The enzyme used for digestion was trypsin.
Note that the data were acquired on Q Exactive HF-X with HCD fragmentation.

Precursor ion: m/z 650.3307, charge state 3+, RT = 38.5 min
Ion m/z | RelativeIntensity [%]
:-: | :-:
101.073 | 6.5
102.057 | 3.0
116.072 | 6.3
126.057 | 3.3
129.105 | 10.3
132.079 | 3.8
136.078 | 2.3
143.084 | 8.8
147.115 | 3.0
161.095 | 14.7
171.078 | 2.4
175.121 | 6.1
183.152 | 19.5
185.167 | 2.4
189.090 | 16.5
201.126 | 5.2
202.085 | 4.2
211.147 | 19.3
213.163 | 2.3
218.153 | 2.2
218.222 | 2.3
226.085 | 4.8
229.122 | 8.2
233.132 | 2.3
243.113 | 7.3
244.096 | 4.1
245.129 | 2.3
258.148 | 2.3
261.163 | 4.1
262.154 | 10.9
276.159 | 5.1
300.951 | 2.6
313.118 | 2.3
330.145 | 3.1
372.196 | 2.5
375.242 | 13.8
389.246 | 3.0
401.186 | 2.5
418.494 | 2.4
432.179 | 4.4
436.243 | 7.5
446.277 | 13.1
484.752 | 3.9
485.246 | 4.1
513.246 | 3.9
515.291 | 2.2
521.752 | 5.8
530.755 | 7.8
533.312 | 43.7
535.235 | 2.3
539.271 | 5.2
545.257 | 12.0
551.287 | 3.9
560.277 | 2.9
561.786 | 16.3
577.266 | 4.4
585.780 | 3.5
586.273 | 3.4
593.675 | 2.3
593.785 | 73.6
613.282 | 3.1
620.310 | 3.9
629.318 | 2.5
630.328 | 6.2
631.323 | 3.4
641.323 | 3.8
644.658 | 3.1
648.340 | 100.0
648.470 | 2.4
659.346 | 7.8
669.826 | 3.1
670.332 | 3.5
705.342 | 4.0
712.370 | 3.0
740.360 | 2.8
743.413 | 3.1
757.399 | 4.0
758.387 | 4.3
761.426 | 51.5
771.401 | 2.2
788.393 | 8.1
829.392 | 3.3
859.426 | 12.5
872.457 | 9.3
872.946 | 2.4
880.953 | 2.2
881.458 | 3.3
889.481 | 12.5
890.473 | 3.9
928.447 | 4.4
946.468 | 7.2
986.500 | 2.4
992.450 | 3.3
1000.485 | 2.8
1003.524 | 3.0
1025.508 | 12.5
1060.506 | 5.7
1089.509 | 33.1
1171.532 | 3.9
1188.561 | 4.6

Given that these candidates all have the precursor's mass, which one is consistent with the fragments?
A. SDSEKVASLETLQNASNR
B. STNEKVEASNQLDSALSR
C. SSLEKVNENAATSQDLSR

Choice B, STNEKVEASNQLDSALSR. Matching b and y ions: 1 for A, 19 for B and 4 for C.

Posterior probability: 90%
Interpreted peaks: 175.121 = y1, 262.154 = y2, 375.242 = y3, 446.277 = y4, 533.312 = y5, 648.340 = y6, 761.426 = y7, 889.481 = y8, 1003.524 = y9, 880.953 = y16^2, 189.090 = b2, 432.179 = b4, 560.277 = b5, 659.346 = b6, 788.393 = b7, 859.426 = b8, 946.468 = b9, 1060.506 = b10, 530.755 = b10^2, 1188.561 = b11, 245.129 = y2-17, 630.328 = y6-18, 743.413 = y7-18, 872.457 = y8-17, 436.243 = y8-18^2, 986.500 = y9-17, 171.078 = b2-18, 928.447 = b9-18, 521.752 = b10-18^2, 1171.532 = b11-17, 585.780 = b11-18^2, 586.273 = b11-17^2, 161.095 = a2, 644.658 = prec-17^3, 201.126 = int LS, 202.085 = int SN, 226.085 = int NE-18, 229.122 = int VE, 243.113 = int NQ, 244.096 = int NE, 258.148 = int EK, 330.145 = int SNQ, 372.196 = int NEK, 401.186 = int ASNQ, 101.073 = immonium Q, 102.057 = immonium E, 881.458 = y16^2 isotope